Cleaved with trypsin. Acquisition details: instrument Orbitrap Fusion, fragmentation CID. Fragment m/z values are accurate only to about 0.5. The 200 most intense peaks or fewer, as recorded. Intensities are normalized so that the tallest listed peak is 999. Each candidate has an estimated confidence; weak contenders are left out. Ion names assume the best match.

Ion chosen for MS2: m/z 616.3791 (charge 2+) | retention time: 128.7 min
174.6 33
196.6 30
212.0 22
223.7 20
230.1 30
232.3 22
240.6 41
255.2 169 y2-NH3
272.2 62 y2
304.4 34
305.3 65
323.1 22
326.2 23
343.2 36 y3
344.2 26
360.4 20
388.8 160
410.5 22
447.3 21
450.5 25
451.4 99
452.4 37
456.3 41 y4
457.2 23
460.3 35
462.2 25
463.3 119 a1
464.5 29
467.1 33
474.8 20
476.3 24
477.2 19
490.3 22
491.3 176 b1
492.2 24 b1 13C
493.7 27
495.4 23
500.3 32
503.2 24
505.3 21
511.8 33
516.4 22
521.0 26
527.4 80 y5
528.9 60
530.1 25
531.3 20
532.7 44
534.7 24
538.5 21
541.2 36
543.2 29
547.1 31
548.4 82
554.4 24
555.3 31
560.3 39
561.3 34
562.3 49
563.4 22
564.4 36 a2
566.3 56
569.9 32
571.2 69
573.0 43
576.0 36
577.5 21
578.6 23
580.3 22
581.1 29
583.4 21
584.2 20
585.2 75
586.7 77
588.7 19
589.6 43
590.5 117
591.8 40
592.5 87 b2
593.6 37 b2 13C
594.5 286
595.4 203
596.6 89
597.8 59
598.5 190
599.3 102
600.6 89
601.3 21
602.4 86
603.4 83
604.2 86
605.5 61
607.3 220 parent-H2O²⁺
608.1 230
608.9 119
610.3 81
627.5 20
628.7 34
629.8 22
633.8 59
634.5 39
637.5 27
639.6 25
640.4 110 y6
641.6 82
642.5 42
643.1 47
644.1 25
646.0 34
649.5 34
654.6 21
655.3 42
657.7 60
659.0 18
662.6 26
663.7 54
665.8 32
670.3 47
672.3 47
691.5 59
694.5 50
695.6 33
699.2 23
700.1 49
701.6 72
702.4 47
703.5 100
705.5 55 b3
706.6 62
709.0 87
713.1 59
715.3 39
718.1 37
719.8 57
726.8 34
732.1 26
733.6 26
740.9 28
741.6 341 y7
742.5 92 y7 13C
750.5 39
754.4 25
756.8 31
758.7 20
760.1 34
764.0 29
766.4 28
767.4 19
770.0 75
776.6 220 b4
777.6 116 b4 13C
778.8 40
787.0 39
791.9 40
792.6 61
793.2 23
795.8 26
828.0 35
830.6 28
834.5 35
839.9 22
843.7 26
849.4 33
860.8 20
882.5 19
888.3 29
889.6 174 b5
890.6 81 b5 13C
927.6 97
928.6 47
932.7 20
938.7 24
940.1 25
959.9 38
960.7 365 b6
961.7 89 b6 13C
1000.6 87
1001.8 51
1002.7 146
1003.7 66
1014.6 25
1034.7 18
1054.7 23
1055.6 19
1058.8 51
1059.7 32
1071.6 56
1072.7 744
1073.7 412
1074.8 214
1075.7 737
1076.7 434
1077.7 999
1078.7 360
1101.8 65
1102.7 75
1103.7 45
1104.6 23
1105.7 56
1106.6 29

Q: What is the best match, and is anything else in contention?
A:
* [TMTpro]-WTLALAPR: 98%